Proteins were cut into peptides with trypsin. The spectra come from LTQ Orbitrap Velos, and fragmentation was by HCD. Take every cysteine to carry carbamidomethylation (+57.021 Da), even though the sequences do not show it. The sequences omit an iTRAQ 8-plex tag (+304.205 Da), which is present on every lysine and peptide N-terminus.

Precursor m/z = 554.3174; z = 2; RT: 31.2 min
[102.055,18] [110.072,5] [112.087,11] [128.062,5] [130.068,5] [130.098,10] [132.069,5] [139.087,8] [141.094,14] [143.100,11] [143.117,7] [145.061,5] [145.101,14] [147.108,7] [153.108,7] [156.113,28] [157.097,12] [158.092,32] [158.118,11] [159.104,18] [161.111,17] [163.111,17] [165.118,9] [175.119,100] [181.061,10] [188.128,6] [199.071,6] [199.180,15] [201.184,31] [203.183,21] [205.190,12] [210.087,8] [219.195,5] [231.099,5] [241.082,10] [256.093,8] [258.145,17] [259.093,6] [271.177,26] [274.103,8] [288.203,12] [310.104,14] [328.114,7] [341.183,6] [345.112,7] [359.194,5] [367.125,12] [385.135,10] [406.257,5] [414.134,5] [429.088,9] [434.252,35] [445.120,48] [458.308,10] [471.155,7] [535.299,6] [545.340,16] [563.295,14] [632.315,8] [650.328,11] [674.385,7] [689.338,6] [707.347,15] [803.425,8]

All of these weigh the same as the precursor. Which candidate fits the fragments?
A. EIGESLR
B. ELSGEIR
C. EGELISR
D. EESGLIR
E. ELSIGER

Option D. Ion types: b and y; matched: 4 for A, 4 for B, 3 for C, 9 for D and 3 for E.

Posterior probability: 99%
What each peak is: 175.12 -> y1, 434.25 -> b1, 158.09 -> y1-NH3, 271.18 -> y2-NH3, 102.06 -> immonium E, 258.15 -> int SGL, 545.34 -> y5, 707.35 -> b4, 563.30 -> b2, 288.20 -> y2, 650.33 -> b3, 112.09 -> immonium R-NH3, 458.31 -> y4, 274.10 -> int ESG, 256.09 -> int ESG-H2O, 632.32 -> b3-H2O, 674.39 -> y6, 689.34 -> b4-H2O, 535.30 -> a2, 406.26 -> a1